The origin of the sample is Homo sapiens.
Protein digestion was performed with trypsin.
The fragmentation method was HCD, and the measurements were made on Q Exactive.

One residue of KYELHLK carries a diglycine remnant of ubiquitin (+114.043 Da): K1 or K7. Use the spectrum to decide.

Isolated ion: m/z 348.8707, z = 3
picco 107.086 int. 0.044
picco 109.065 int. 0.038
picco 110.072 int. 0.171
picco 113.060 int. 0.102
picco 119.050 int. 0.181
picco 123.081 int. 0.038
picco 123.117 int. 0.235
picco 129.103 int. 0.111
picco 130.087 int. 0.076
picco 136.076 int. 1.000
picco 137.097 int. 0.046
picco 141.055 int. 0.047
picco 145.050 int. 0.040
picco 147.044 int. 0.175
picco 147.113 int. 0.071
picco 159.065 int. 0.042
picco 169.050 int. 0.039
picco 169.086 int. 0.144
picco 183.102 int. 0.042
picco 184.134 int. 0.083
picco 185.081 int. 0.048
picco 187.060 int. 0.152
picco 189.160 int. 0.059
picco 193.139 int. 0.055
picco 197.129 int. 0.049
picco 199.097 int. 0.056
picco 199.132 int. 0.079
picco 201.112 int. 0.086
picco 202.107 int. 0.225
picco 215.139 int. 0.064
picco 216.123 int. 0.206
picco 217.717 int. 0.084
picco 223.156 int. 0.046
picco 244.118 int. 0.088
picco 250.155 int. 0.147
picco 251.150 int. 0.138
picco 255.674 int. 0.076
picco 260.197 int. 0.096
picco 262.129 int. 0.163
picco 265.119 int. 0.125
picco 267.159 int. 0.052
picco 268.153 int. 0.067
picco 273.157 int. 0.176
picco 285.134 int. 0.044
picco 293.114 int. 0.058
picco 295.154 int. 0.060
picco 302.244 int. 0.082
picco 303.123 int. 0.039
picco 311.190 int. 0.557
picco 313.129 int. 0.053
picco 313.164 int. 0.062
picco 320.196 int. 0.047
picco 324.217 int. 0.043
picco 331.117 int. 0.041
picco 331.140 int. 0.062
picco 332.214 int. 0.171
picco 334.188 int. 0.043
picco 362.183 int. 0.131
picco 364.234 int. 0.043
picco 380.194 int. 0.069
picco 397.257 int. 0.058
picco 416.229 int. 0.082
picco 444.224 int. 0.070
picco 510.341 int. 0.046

K1 carries the modification: K[GG]YELHLK. Ion(s) y3++ at 199.132, y4++ at 255.674 and y2 at 260.197: match for K1, no match for K7.

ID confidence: probable
Assigned peaks: imm. H 110.072, y1-H2O 129.103, y1-NH3 130.087, imm. Y 136.076, y1 147.113, y3++ 199.132, y4++ 255.674, y2 260.197, y6+++ 268.153, y5-H2O++ 311.190, y5++ 320.196, internal ELH-H2O 362.183, internal LHL 364.234, internal ELH 380.194, y3 397.257, y4 510.341